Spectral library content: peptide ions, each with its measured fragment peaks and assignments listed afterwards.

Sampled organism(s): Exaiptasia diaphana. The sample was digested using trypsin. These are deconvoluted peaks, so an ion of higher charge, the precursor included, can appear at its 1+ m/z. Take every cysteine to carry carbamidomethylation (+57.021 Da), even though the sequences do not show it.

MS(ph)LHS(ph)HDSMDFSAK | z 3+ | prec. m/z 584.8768
100.283 1
104.053 18 Imm-M
106.074 1
110.071 3 Imm-H
112.050 7
120.081 3 Imm-F
128.942 1
129.102 13 y1-H2O
130.086 4 y1-NH3
136.062 6
147.113 13 y1
152.057 3
157.133 3
174.376 2
177.583 2
183.113 3
218.150 4 y2
235.300 2
286.160 2
305.183 3 y3
317.607 2
354.671 2
378.659 2
384.130 3 a3
386.663 2
395.669 2
416.009 2
452.252 12 y4
485.873 2
513.883 2
536.218 7
546.212 2
553.733 3 y10-H3PO4 2+
567.276 11 y5
602.202 3 b10-H3PO4 2+
602.714 4 y10 2+
622.256 8 y11-H3PO4 2+
671.250 3 y11 2+
698.317 10 y6
762.804 3
785.349 12 y7
811.288 2 y13 2+
900.376 2 y8
980.343 2
1106.457 2 y10-H3PO4
1226.502 5
1236.115 2
1425.625 15
1431.088 2
1435.599 13
1453.614 100
1471.628 5
1508.663 6
1533.587 6
1551.590 88
1556.657 60
1654.637 60
Estimated confidence: very likely
Other candidates: MS(ph)LHSHDS(ph)MDFSAK (long shot)